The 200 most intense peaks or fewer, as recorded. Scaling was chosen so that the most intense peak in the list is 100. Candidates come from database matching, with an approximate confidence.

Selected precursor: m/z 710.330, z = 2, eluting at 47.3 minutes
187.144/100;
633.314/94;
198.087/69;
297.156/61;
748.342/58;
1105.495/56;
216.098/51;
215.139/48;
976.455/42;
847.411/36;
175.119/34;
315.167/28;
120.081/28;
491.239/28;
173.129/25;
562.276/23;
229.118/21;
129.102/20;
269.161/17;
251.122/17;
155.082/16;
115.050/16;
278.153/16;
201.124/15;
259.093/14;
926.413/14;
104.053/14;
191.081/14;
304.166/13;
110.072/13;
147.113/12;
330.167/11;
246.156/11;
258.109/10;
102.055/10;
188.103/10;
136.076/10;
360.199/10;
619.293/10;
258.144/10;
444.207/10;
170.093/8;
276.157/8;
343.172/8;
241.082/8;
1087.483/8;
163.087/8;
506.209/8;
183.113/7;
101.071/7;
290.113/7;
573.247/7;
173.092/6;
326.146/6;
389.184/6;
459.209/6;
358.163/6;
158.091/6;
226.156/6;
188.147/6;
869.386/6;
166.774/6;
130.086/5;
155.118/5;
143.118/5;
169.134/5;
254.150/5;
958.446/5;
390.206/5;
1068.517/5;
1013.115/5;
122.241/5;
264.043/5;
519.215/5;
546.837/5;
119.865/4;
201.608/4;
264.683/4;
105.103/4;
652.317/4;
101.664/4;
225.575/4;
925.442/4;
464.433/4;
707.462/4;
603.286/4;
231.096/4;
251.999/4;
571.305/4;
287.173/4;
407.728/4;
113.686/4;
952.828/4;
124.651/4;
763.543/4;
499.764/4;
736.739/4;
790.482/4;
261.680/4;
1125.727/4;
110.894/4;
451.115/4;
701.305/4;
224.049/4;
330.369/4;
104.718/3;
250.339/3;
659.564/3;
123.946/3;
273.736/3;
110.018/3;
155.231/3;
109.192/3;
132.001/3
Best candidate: [+43.0058]-ATVEEVDAAMNAR (confident)
Share of listed intensity explained: 56%
Observed mass: 1418.645 Da
Peaks accounted for: [(633.314, "y6"), (198.087, "b2-H2O"), (297.156, "b3-H2O"), (748.342, "y7"), (1105.495, "y10"), (216.098, "b2"), (976.455, "y9"), (847.411, "y8"), (175.119, "y1"), (315.167, "b3"), (491.239, "y4"), (173.129, "internal TV-CO"), (562.276, "y5"), (229.118, "internal VE"), (115.050, "b1"), (201.124, "internal TV"), (259.093, "internal EE"), (104.053, "M immonium"), (330.167, "internal TVE"), (246.156, "y2"), (258.109, "internal DAA"), (102.055, "E immonium"), (188.103, "a2"), (360.199, "y3"), (444.207, "b4"), (343.172, "y3-NH3"), (241.082, "internal EE-H2O"), (1087.483, "y10-H2O"), (183.113, "internal TV-H2O"), (573.247, "b5"), (459.209, "internal TVEE"), (358.163, "internal VEE"), (158.091, "y1-NH3"), (958.446, "y9-H2O"), (231.096, "internal EE-CO"), (287.173, "a3")]

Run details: The sample was obtained from Homo sapiens. Sample conditions: clinical group: histologically normal; time: adult; material: monocytes; extract: basic reversed-phase peptide fractionation; method: basic reversed-phase fractionation, LTQ Orbitrap Velos; fraction: 13. Fragmentation type: HCD.